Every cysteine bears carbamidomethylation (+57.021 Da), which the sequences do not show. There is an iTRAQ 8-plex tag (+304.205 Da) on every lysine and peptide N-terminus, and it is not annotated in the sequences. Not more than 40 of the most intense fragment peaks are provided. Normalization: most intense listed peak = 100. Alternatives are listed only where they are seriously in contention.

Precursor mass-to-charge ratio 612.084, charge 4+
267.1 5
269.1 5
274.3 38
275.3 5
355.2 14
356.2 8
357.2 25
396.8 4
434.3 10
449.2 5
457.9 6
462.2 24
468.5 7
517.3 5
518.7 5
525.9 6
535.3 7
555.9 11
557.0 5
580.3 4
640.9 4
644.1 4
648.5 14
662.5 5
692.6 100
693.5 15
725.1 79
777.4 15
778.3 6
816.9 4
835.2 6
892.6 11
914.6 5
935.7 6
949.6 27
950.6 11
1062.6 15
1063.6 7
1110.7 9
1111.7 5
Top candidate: ETLEDGLPVHDGKGDVR (99%)
Modifications: only the fixed ones
Elemental formula: C91[13C]14H173N29[15N]2O35
Theoretical neutral mass: 2444.3121 Da
Share of listed intensity explained: 73%
Backbone bonds with an ion: 11 of 16
Protein: Heme oxygenase 2 (Hmox2, P23711)
Position in protein: 246-262
Fragment ions:
274.3 → y2
434.3 → b1
462.2 → y10+++
468.5 → y6++
517.3 → b2-H2O
525.9 → y7++
535.3 → b2
580.3 → b8++
644.1 → y9++
648.5 → b3
692.6 → y10++
725.1 → b15+++
777.4 → b4 or y12++
835.2 → y13++
892.6 → b5
935.7 → y6
949.6 → b6
950.6 → b6 iso1
1062.6 → b7
1063.6 → b7 iso1

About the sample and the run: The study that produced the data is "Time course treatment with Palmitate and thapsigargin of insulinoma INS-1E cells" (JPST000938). Sample source (organism): Rattus rattus. Proteins digested, iTRAQ 8-plex labelled, pooled, fractionated by liquid chromatography (fractions each run separately), analysed by LC-MS/MS on LTQ Orbitrap Velos. The sample: material: INS-1E insulinoma cells; strain: INS-1E. The proteins were cleaved with trypsin. The instrument was LTQ Orbitrap Velos, and the fragmentation method was CID. Expect fragment mass errors of up to 0.5 m/z.